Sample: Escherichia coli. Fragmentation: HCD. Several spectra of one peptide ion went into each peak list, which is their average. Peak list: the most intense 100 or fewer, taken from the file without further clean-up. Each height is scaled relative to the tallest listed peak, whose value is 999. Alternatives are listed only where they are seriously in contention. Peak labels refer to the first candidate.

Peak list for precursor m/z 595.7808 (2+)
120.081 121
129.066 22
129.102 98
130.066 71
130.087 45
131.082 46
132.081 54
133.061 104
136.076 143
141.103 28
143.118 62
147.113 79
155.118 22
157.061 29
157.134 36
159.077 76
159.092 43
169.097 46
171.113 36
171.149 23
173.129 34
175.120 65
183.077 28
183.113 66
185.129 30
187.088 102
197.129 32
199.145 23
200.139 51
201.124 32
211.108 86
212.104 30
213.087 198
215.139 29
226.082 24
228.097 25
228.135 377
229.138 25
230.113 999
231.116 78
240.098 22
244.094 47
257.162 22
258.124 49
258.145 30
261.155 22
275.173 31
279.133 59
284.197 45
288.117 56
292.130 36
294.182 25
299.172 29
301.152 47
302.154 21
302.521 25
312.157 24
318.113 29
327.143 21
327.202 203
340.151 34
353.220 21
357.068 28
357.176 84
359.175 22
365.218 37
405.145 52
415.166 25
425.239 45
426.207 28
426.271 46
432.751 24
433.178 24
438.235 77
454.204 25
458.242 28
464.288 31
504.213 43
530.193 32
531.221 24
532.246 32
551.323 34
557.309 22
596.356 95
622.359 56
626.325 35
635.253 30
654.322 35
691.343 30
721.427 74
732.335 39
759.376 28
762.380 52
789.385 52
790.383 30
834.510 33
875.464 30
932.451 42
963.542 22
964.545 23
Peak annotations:
133.061: y1
200.139: a2
211.108: b2-NH3
212.104: y2-H2O
213.087: y2-NH3
228.135: b2
229.138: b2 isotope
230.113: y2
231.116: y2 isotope
301.152: y3
302.154: y3 isotope
318.113: int DMA
327.202: b3
405.145: int SDMA
415.166: y4-NH3
426.271: b4
433.178: int VMSD
458.242: int QVVM
530.193: y5-NH3
557.309: b5
626.325: b6-H2O
759.376: b7
ID: VQVVMSDMAPN 99%
Formula: C49H83N13O17S2
Calculated mass: 1189.5471 Da
Matched intensity: 43%
Cleavages seen: 8 of 10
Order taken from the database: V1-Q2, S6-D7